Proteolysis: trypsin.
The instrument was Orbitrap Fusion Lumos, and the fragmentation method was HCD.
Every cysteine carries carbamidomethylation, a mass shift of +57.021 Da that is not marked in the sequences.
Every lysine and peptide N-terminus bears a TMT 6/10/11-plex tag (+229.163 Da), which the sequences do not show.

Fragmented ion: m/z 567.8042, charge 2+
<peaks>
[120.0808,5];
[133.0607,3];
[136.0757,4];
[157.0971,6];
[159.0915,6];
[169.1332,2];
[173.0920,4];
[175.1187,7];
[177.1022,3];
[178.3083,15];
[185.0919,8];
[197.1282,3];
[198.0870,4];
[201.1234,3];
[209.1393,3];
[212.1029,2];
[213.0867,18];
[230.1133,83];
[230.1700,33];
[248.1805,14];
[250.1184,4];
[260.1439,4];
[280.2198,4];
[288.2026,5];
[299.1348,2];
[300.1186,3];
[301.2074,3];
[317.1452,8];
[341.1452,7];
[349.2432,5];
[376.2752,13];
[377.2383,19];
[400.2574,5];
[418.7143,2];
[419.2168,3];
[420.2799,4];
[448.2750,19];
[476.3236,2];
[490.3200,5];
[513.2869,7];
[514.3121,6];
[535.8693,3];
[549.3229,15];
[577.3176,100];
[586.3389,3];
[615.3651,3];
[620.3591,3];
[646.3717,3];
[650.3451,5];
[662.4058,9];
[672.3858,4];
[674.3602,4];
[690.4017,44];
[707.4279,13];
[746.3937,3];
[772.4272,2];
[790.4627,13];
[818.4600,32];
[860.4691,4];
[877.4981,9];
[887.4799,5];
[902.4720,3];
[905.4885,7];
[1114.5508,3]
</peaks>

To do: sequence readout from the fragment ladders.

A precursor at m/z 567.8042 with charge 2+ means a neutral mass of 1133.594 Da.

y ladder, starting at 19.018 for water plus a proton, read from the C-terminus:
y1 133.0607: +114.0429 = N
y2 230.1133: +97.0526 = P
y3 317.1452: +87.0319 = S
Delta mass, final y ion to intact peptide (MH+): 817.46 = a gap that this step does not resolve

b ladder as read from the N-terminus, with a proton (1.007) as the base:
b1 377.2383: +376.2310 = F with the terminal +229.16
b2 448.2750: +71.0367 = A
b3 577.3176: +129.0426 = E
b4 690.4017: +113.0841 = L/I
b5 818.4600: +128.0583 = Q
b6 905.4885: +87.0285 = S
Gap between the last b ion and the whole peptide (MH+, less water): 211.10 = a gap (could be N + P, in either order)

The peptide that matches is FAELQSPN, with a calculated mass of 1133.592 Da. The ladders do not distinguish L from I.

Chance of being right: 99%
Peaks accounted for:
  133.06 y1
  230.11 y2
  317.15 y3
  377.24 b1
  448.28 b2
  577.32 b3
  690.40 b4
  818.46 b5
  905.49 b6
  212.10 y2-H2O
  213.09 y2-NH3
  299.13 y3-H2O
  300.12 y3-NH3
  672.39 b4-H2O
  887.48 b6-H2O
  349.24 a1
  420.28 a2
  549.32 a3
  662.41 a4
  790.46 a5
  877.50 a6
  157.10 internal-SP-CO
  185.09 internal-SP
  120.08 immonium F
  230.17 cleaved tag